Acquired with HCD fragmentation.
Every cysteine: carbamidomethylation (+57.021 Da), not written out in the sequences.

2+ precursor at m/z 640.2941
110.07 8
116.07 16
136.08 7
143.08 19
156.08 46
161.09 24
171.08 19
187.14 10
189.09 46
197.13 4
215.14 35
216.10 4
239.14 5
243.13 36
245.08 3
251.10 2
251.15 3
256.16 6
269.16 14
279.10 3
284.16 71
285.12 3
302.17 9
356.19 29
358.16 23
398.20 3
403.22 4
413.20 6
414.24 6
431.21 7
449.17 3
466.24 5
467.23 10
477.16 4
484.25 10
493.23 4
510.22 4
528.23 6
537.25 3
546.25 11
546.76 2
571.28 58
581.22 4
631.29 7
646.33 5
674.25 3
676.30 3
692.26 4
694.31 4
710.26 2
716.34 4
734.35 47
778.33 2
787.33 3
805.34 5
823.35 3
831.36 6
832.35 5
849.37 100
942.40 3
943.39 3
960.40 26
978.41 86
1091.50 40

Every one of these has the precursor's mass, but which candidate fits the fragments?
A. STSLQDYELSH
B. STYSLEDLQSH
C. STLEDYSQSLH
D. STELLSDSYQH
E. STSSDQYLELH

It's C: STLEDYSQSLH. Ion types: b and y; matched: 5 for A, 5 for B, 12 for C, 6 for D and 6 for E.

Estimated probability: 99%
Peak labels: H immonium = 110.07 | Y immonium = 136.08 | y1 = 156.08 | a2 = 161.09 | b2-18 = 171.08 | internal TL-28 = 187.14 | b2 = 189.09 | internal TL-18 = 197.13 | internal TL = 215.14 | internal SQ = 216.10 | internal LE = 243.13 | internal ED = 245.08 | internal YS = 251.10 | y2-18 = 251.15 | y2 = 269.16 | internal DY = 279.10 | b3-18 = 284.16 | b3 = 302.17 | y3 = 356.19 | internal LED = 358.16 | a4 = 403.22 | b4-18 = 413.20 | b4 = 431.21 | y4-18 = 466.24 | y4-17 = 467.23 | y4 = 484.25 | b5-18 = 528.23 | y9-18(2+) = 537.25 | y5 = 571.28 | precursor-18(2+) = 631.29 | y6 = 734.35 | b7-18 = 778.33 | y7-18 = 831.36 | y7-17 = 832.35 | y7 = 849.37 | y8-18 = 960.40 | y8 = 978.41 | y9 = 1091.50